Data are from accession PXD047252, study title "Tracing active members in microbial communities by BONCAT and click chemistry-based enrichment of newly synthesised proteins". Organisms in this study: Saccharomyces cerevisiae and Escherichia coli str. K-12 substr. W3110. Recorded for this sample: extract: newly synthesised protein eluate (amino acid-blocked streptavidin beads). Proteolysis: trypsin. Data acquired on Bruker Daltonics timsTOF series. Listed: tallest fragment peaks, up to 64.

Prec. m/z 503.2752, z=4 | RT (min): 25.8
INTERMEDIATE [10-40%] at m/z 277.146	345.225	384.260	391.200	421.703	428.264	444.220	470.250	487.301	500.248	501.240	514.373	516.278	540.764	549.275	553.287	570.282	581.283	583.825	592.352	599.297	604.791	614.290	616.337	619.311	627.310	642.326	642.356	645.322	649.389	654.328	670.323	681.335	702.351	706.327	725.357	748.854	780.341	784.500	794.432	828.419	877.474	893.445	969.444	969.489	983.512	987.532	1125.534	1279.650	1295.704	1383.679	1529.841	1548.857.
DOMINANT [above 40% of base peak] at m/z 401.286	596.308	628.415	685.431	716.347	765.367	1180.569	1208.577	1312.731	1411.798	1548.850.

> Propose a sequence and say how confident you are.
1) EKGFHVERDQVGNILIR, 0.99

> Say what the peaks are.
384.26 -> y3-17; 401.29 -> y3; 444.22 -> b4-18; 470.25 -> int KGFH; 500.25 -> int VERD; 514.37 -> y4; 540.76 -> b9-18^2+; 581.28 -> b5-18; 583.83 -> y10-17^2+; 592.35 -> y10^2+; 599.30 -> b5; 604.79 -> b10-18^2+; 628.42 -> y5; 654.33 -> b11-18^2+; 681.34 -> b6-17; 685.43 -> y6; 748.85 -> b13^2+; 784.50 -> y7; 983.51 -> b8; 1208.58 -> b10-18; 1295.70 -> y11-17; 1312.73 -> y11; 1411.80 -> y12; 1548.86 -> y13